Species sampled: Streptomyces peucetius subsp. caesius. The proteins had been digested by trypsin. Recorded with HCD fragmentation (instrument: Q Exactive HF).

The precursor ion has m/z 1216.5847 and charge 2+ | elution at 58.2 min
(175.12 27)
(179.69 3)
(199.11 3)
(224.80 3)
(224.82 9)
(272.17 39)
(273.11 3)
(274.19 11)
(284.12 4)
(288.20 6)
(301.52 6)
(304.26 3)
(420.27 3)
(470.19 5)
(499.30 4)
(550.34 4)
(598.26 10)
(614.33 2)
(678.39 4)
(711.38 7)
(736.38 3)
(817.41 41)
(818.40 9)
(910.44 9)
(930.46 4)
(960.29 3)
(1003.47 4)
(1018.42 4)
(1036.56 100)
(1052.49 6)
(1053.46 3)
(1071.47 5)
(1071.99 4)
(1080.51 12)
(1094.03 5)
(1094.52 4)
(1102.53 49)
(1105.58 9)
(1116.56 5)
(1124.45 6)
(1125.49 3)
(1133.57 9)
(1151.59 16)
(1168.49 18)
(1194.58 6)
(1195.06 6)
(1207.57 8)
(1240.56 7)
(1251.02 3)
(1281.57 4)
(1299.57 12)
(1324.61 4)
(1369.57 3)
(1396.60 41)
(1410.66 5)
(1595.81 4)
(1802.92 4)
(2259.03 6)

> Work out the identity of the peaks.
{"175.12": "y(1) +R", "288.20": "y(2) +L", "550.34": "y(4) +YV", "678.39": "y(5) +Q", "1036.56": "y(9)", "1151.59": "y(10) +N[Deamidated]", "817.41": "y(13)++ +YYR", "910.44": "y(15)++ +AD", "1003.47": "y(17)++ +GE", "1102.53": "y(19)++ +TP", "1125.49": "b(10)", "1281.57": "b(11) +R", "1396.60": "b(12) +N[Deamidated]", "1207.57": "parent-H2O++", "199.11": "internal-TP", "284.12": "internal-PGE", "470.19": "internal-PGEAD", "598.26": "internal-DYYR"}

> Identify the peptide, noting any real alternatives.
IDTPGEADYYRN[Deamidated]GGIMQYVLR (0.99)

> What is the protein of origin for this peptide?
Aconitate hydratase (acnA, A0ABY6IE04), residues 885 to 905.

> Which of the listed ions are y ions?
y1, y2, y4, y5, y9, y10, y13, y15, y17 and y19.

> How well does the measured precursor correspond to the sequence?
Calculation gives m/z 1216.5812, hence an error of +2.9 ppm.